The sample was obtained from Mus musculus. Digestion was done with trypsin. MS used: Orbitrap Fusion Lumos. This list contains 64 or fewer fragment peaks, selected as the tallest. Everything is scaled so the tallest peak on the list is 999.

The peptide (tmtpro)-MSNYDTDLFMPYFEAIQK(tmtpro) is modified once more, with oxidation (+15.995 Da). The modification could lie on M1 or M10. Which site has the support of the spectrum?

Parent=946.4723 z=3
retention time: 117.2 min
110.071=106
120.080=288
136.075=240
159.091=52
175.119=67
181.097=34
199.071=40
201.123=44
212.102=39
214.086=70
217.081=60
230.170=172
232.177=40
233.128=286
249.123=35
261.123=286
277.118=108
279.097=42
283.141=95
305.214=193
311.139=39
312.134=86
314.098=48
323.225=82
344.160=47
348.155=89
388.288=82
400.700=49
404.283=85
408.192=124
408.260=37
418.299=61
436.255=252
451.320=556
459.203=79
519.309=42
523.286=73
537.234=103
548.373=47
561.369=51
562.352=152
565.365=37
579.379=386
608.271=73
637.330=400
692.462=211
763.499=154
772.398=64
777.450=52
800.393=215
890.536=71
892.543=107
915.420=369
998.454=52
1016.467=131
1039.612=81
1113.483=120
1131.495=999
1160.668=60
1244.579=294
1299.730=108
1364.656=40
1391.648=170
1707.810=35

The site turns out to be M10: (tmtpro)-MSNYDTDLFM(ox)PYFEAIQK(tmtpro). Checked against b3 at 637.330, b5 at 915.420 and b7 at 1131.495: M10 fits, no fit for M1.

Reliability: confident
Peak annotations:
ion	m/z
y1	451.32
y2	579.38
y3	692.46
y4	763.50
y5	892.54
y6	1039.61
y8	1299.73
b1	436.26
b2	523.29
b3	637.33
b4	800.39
b5	915.42
b6	1016.47
b7	1131.50
b8	1244.58
b9	1391.65
y2-H2O	561.37
y2-NH3	562.35
b6-H2O	998.45
b7-H2O	1113.48
a1	408.26
a4	772.40
int. DT-H2O	199.07
int. DT	217.08
int. PY-CO	233.13
int. FE-CO	249.12
int. PY	261.12
int. FE	277.12
int. YD	279.10
int. YF	311.14
int. FEA	348.16
int. LFM(ox)	408.19
int. PYFE	537.23
int. PYFEA	608.27
imm F	120.08
imm Y	136.08
tag ion	305.21